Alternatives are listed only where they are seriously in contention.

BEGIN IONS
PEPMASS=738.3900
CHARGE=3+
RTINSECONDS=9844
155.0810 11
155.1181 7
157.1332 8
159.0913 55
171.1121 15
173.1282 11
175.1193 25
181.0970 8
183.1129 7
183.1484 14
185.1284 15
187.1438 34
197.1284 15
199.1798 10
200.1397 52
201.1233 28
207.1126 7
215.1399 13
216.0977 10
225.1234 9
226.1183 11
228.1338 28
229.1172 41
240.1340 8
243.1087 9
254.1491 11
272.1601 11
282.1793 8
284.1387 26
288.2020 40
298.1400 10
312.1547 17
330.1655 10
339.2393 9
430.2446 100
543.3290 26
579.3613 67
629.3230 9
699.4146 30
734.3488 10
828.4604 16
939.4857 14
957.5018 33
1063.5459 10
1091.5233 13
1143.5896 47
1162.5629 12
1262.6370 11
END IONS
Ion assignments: 430.2446: y3+, 543.3290: y4+, 699.4146: y6+, 828.4604: y7+, 1143.5896: y9+, 171.1121: b2+, 272.1601: b3+, 207.1126: y3-NH3++, 254.1491: b3-H2O+, 939.4857: b9-H2O+, 159.0913: immonium W
Interpretation: GLTLEEVNTLWEEGVLPWK, fairly high, 90%
Modified residues: none
Elemental formula: C103H157N23O31
Calculated monoisotopic mass: 2212.1416 Da
Precursor error: +3.0 ppm
Matched intensity: 34%
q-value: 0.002
Protein: Low-affinity glucose transporter HXT4 (HXT4, P32467)
Residues: 524-542
Precursor neutral mass: 2212.148 Da

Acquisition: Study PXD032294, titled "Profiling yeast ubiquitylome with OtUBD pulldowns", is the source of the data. Sample source (organism): Saccharomyces cerevisiae. The sample: material: whole cell lysate, affinity pulldown eluate; medium: YPD; time: mid-exponential phase. Proteolytic enzyme: trypsin. Measurements were performed with Q Exactive as the instrument.